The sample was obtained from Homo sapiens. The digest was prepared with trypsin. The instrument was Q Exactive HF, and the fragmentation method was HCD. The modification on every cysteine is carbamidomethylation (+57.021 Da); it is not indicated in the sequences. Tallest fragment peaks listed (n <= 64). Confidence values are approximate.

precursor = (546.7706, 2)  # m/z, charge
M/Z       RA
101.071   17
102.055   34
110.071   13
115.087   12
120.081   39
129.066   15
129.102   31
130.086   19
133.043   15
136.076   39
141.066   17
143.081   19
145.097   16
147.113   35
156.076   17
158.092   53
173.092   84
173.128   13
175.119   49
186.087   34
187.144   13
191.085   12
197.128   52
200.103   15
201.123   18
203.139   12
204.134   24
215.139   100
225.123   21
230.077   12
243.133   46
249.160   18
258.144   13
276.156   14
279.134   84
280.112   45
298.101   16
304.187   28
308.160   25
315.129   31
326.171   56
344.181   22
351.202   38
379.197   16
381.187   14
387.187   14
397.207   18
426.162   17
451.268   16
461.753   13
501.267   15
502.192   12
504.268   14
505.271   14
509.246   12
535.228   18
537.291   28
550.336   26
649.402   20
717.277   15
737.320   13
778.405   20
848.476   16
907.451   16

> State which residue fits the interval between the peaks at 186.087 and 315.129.
The distance between the peaks is 129.042, which fits the residue mass of glutamate (E), 129.043.

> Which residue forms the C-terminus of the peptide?
Lysine, symbol K.

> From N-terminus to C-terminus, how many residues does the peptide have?
10 residues long.

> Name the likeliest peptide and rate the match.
{"NAEAQDIFGK": "almost certain"}

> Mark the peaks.
158.092 a2
120.081 imm. F
351.202 y3
147.113 y1
186.087 b2
102.055 imm. E
129.102 y1-H2O
315.129 b3
204.134 y2
778.405 y7
130.086 y1-NH3
101.071 imm. Q
907.451 y8
298.101 b3-NH3

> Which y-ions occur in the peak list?
y1, y2, y3, y7 and y8.

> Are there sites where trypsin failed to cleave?
Missed sites: 0.

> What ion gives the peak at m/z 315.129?
m/z: 315.129 | Ion: b3 | Description: the first 3 residues (NAE), charge 1+

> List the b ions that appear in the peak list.
b2 and b3.